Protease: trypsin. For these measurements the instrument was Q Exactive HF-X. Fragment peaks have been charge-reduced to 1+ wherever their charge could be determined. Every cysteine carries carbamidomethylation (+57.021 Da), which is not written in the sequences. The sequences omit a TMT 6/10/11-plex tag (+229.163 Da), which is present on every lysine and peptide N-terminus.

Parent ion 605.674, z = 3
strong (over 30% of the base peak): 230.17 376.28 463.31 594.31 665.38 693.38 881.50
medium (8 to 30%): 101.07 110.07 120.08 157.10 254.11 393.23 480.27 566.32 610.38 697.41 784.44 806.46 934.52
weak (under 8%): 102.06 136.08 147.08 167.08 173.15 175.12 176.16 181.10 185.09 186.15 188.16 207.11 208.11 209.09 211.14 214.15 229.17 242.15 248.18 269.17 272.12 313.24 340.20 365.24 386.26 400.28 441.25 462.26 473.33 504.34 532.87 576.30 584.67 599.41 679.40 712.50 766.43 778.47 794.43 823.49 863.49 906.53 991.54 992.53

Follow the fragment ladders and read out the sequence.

The neutral mass is 1814.000 Da for the 3+ precursor at m/z 605.674.

For the y series, read from the C-terminus and start from water plus a proton (19.018):
y1 376.28: +357.26 = K(+229.16)
y2 463.31: +87.03 = S
y3 610.38: +147.07 = F
y4 697.41: +87.03 = S
y5 784.44: +87.03 = S
y6 881.50: +97.06 = P
Last y -> MH+ (whole peptide): 933.51 = residues not identified by this step

b ladder, read from the N-terminal end, beginning with a proton (1.007):
b1 393.23: +392.22 = Y with the terminal +229.16
b2 480.27: +87.04 = S
b3 594.31: +114.04 = N
b4 693.38: +99.07 = V
b5 806.46: +113.08 = L/I
b6 934.52: +128.06 = Q

YSNVIQPSSFSK is the matched peptide, and its calculated mass is 1813.998 Da. Caveat: nothing in these steps tells L from I.

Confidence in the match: firm
Annotated peaks:
101.07  imm. Q
120.08  imm. F
136.08  imm. Y
157.10  int. PS-CO
167.08  int. PS-H2O
185.09  int. PS
230.17  whole tag
242.15  int. IQ
254.11  int. PSS-H2O
272.12  int. PSS
340.20  y4-H2O^2+
365.24  a1
376.28  y1
393.23  b1
441.25  y6^2+
462.26  b2-H2O
463.31  y2
480.27  b2
566.32  a3
576.30  b3-H2O
594.31  b3
610.38  y3
665.38  a4
679.40  y4-H2O
693.38  b4
697.41  y4
766.43  y5-H2O
778.47  a5
784.44  y5
806.46  b5
863.49  y6-H2O
881.50  y6
906.53  a6
934.52  b6
991.54  y7-H2O
992.53  y7-NH3